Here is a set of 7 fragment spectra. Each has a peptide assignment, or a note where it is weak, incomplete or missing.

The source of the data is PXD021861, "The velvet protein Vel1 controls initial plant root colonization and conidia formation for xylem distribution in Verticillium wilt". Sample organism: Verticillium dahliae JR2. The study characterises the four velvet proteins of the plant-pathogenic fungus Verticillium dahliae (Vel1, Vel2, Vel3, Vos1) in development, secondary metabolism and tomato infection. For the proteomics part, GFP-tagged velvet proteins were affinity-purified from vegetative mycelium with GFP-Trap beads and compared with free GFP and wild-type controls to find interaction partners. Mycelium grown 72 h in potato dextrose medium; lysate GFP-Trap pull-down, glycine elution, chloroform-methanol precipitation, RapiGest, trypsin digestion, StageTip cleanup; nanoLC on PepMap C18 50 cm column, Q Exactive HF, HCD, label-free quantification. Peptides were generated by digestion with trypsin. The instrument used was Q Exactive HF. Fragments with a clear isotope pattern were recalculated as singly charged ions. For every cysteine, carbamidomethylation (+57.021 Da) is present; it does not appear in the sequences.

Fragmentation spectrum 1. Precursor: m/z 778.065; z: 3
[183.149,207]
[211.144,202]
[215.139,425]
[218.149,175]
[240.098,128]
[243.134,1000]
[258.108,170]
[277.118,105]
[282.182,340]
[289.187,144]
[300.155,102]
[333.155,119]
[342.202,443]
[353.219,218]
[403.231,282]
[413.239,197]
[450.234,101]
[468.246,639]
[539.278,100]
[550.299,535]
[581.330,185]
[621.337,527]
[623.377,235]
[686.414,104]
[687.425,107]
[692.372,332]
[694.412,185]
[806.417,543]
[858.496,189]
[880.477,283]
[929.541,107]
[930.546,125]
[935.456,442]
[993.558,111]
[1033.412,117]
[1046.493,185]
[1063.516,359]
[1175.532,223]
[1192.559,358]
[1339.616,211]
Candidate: SGN(deam)DQGSSGVSGLAALATAGLGALGAK at M+1
Confidence in the match: 35%
Other possibilities: SGNDQGSSGVSGLAALATAGLGALGAK at M+2, 15%; SGNDQ(deam)GSSGVSGLAALATAGLGALGAK at M+1, 10%
Deamidation and a 13C precursor both add about 1 Da.
Fragment annotation (first sequence):
y2: 218.149
y8: 686.414
y10: 858.496
y11: 929.541
y11 isotope: 930.546

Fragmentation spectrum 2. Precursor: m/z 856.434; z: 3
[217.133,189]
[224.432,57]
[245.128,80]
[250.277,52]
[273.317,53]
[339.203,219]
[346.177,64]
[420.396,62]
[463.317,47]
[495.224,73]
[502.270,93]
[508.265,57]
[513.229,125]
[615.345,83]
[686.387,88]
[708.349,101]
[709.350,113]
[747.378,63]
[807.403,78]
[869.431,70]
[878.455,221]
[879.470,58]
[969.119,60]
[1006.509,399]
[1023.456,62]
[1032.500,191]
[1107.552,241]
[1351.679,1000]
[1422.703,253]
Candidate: TASEAAPLQYIAPFTGAAVAEWFR
Confidence in the match: 90%
Molecular formula: C120H175N29O34
Fragment annotation:
int(PF-CO): 217.133
int(PF): 245.128
int(PLQ): 339.203
int(PFT): 346.177
y3: 508.265
b6-H2O: 513.229
int(PLQYI): 615.345
int(PLQYIA): 686.387
y5: 708.349
y6: 807.403
b9: 869.431
y7: 878.455
y9: 1006.509
b10: 1032.500
y10: 1107.552
y12: 1351.679
y13: 1422.703

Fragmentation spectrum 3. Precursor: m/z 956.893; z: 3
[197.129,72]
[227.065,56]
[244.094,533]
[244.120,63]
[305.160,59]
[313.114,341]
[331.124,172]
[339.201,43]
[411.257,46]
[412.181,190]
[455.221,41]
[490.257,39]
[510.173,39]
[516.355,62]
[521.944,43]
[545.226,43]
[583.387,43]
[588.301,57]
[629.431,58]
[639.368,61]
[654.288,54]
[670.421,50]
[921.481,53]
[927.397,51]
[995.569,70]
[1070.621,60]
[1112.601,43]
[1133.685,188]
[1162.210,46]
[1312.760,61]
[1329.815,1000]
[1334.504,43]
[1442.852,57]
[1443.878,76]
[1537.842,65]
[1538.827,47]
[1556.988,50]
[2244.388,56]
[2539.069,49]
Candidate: DQSVDPISLLDKLLPVYVELLKQLK at M+2
Confidence in the match: 90%
Molecular formula: C133H224N30O39
Fragment annotation:
int(PV): 197.129
b2-NH3: 227.065
b2: 244.094
b3-H2O: 313.114
b3: 331.124
int(PISL): 411.257
b4-H2O: 412.181
y4: 516.355
b5: 545.226
int(PVYVE): 588.301
y5: 629.431
int(PISLLD): 639.368
y9: 1133.685
y11: 1329.815
b14: 1537.842

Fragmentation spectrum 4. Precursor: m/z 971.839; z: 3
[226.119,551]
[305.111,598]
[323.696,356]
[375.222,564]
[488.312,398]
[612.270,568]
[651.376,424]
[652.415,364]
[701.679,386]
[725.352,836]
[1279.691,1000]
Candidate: ALYDYVPQADAELAITEGDLLYILDK at M+1
Confidence in the match: 60%
Fragment annotation:
int(PQ): 226.119
y3: 375.222
y4: 488.312
int(PQADAE): 612.270
y5: 651.376
b6: 725.352
y11: 1279.691

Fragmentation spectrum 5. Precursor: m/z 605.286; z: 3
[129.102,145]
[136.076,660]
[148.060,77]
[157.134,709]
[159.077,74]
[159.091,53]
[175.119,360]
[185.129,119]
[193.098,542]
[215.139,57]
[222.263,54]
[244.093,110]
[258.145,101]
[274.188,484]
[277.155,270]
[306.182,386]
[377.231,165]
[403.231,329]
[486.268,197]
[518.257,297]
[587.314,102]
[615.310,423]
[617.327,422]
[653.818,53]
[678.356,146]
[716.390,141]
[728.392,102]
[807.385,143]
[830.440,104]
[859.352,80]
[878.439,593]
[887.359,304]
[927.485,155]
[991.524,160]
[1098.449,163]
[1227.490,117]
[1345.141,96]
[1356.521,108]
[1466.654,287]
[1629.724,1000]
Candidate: AIYCDLEPNVVDEVR and a sodium ion in place of a proton (+21.982 Da), position not fixed by the fragments
Confidence in the match: 90%
Fragment annotation:
immonium Y: 136.076
a2: 157.134
y1: 175.119
b2: 185.129
y2: 274.188
int(IY): 277.155
y3: 403.231
y4: 518.257
y5: 617.327
y11²⁺: 653.818
y6: 716.390
y7: 830.440
b7: 887.359
y8: 927.485
b9: 1098.449
y12: 1466.654
y13: 1629.724

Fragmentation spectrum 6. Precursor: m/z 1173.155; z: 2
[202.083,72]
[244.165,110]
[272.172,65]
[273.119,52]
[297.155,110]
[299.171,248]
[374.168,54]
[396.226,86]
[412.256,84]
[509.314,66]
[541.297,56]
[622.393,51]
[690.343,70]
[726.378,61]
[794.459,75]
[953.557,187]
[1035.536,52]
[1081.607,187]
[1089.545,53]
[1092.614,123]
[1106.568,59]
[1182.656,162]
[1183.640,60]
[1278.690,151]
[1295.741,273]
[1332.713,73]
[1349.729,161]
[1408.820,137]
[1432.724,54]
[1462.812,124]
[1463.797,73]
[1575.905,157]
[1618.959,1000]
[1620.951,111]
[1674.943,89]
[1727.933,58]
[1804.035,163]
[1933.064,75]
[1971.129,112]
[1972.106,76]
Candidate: NSATPAQVLLAWAQVGGHSVIPK at M+1
Confidence in the match: 85%
Molecular formula: C106H170N30O30
Fragment annotation:
b2: 202.083
y2: 244.165
b3: 273.119
int(PAQ): 297.155
int(AQV): 299.171
b4: 374.168
int(PAQV): 396.226
int(AQVL): 412.256
int(PAQVLL): 622.393
y8: 794.459
y11: 1092.614
y12: 1278.690
y13-NH3: 1332.713
y13: 1349.729
y14: 1462.812
y15: 1575.905
y16: 1674.943
y19: 1971.129

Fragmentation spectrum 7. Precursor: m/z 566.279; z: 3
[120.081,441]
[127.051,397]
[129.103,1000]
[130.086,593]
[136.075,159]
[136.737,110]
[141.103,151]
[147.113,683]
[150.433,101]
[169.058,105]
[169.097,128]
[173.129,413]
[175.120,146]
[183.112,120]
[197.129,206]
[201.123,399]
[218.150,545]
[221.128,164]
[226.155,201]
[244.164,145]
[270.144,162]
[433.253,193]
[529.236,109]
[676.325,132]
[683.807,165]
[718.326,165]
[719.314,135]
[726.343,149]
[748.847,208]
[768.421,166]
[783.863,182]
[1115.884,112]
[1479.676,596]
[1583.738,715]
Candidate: LSSVDM(ox)CELAKNSVK
Confidence in the match: 85%
Molecular formula: C69H121N19O26S2
Fragment annotation:
y1-H2O: 129.103
y1-NH3: 130.086
y1: 147.113
a2: 173.129
b2-H2O: 183.112
b2: 201.123
b3-H2O: 270.144
y14-NH3²⁺: 783.863
y13-NH3: 1479.676
y14: 1583.738